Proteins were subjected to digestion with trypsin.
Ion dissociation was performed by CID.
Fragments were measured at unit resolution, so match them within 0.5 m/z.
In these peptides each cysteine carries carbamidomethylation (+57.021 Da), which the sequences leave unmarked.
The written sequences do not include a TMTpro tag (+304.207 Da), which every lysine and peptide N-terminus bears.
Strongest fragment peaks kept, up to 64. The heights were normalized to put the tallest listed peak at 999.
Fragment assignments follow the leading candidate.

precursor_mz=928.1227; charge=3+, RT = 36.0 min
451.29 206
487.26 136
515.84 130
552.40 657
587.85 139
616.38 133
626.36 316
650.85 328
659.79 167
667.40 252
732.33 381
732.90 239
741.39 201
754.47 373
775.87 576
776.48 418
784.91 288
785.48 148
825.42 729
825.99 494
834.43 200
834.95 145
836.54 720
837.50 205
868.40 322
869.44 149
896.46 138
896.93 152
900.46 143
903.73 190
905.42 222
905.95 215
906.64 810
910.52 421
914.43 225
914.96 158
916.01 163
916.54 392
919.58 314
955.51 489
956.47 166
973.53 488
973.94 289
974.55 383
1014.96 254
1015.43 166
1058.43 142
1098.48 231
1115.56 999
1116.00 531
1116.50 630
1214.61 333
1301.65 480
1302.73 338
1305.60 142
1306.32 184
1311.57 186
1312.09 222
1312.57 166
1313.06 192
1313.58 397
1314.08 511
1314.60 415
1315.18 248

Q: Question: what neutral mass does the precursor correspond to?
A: Mass (neutral) 2781.346 Da, computed as (m/z − 1.00728) × 3.

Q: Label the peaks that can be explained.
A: 451.29 = y1 +K; 552.40 = y2 +T; 667.40 = y3 +D; 754.47 = y4 +S; 868.40 = y5 +N; 955.51 = y6 +S; 1115.56 = y7 +C; 1214.61 = y8 +V; 1301.65 = y9 +S; 776.48 = y11^2 +SY; 973.94 = y16^2; 626.36 = b3 +AYS; 836.54 = b5 +PL; 973.53 = b6 +H; 487.26 = b6^2; 515.84 = b7^2 +G; 587.85 = b9^2 +GS; 616.38 = b10^2 +G; 659.79 = b11^2 +S; 741.39 = b12^2 +Y; 784.91 = b13^2 +S; 834.43 = b14^2 +V; 914.43 = b15^2 +C; 1014.96 = b17^2 +SN; 1058.43 = b18^2 +S; 1116.00 = b19^2 +D; 1098.48 = y7-17; 896.46 = y15-18^2; 905.42 = y15^2 or b15-18^2; 837.50 = b5 M+1; 869.44 = y5 M+1; 956.47 = y6 M+1; 1302.73 = y9 M+1

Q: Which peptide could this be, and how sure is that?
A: AYSPLHGGSGSYSVCSNSDTK [99%]

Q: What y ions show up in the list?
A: y1, y2, y3, y4, y5, y6, y7, y8, y9, y11 and y16.

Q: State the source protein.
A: Store-operated calcium entry-associated regulatory factor (SARAF, Q96BY9), residues 306 to 326.

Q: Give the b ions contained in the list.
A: b3, b5, b6, b7, b9, b10, b11, b12, b13, b14, b15, b17, b18 and b19.

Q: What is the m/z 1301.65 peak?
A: m/z 1301.65: y9, the last 9 residues (SVCSNSDTK), charge 1+.